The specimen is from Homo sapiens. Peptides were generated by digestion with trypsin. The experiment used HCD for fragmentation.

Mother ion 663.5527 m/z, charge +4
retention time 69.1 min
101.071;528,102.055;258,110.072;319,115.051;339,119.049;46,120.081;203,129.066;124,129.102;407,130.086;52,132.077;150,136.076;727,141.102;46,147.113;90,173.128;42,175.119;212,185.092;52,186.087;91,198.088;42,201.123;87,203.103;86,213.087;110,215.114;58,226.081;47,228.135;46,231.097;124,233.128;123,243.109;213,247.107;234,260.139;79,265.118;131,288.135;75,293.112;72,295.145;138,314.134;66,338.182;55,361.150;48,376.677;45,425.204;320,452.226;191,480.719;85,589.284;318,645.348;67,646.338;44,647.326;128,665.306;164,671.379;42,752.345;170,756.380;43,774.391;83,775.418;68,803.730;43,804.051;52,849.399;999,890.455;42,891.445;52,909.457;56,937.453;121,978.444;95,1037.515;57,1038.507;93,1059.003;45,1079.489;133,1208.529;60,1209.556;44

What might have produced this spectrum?
#1 GGQYENFRVQYTETEPYHNYR (almost certain, 99%)

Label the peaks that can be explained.
849.399 -> y6, 136.076 -> imm(Y), 101.071 -> imm(Q), 115.051 -> b2, 425.204 -> y6^2+, 110.072 -> imm(H), 589.284 -> y4, 102.055 -> imm(E), 247.107 -> int. YT-H2O, 243.109 -> b3, 175.119 -> y1, 120.081 -> imm(F), 452.226 -> y3, 752.345 -> y5, 295.145 -> y4^2+, 1079.489 -> y8, 265.118 -> int. YT, 231.097 -> int. TE, 213.087 -> int. TE-H2O, 978.444 -> y7, 186.087 -> int. GQ, 203.103 -> int. TE-CO, 480.719 -> y7-H2O^2+, 293.112 -> int. YE, 1208.529 -> y9, 215.114 -> a3, 338.182 -> y2, 226.081 -> b3-NH3, 228.135 -> int. VQ, 376.677 -> y5^2+, 1059.003 -> y16^2+

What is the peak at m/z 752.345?
The signal at m/z 752.345 is annotated y5: the last 5 residues (YHNYR), charge 1+.

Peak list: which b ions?
b2 and b3.